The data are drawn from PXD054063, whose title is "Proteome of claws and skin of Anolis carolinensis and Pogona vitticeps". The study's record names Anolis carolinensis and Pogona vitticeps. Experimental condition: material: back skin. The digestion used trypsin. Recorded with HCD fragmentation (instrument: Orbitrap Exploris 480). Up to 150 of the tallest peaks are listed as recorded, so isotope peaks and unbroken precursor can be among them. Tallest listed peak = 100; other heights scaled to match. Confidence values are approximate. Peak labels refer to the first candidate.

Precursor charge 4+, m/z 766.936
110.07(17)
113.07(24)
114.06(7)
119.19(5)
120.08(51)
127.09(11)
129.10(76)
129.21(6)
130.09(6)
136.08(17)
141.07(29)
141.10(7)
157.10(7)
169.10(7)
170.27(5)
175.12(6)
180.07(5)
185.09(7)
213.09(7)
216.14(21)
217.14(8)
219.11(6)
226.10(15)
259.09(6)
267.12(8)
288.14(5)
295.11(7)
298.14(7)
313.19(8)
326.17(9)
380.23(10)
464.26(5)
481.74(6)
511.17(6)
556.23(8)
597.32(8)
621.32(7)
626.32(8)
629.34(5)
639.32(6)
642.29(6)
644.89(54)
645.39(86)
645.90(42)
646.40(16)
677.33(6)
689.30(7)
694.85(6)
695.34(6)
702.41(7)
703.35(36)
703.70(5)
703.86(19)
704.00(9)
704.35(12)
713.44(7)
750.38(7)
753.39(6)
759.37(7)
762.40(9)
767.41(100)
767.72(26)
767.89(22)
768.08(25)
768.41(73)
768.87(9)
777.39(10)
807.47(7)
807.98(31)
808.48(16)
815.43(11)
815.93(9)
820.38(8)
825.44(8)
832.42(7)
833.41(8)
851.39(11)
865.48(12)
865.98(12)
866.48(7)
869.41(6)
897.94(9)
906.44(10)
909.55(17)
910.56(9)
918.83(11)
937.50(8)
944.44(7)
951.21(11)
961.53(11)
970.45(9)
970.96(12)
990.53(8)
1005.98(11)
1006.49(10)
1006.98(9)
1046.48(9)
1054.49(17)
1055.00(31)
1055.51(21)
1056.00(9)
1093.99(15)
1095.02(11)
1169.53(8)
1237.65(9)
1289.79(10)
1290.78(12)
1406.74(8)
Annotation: 175.12 is y1; 713.44 is y6; 909.55 is y8; 644.89 is y12++; 702.41 is y13++; 807.47 is y15++; 216.14 is b2; 313.19 is b3; 157.10 is b3++; 937.50 is b18++; 217.14 is b2 isotope; 910.56 is y8 isotope
Best hit: SKPSKPSEPTLALDPIDPPGKPVPLNITR [probable]
Modifications: none
Elemental formula: C138H230N36O42
Explained intensity: 10%
Neutral mass: 3063.715 Da
Residues whose order the peaks leave open: S1-K2, S4-D14, P15-I16, P19-K21, P22-V23, P24-T28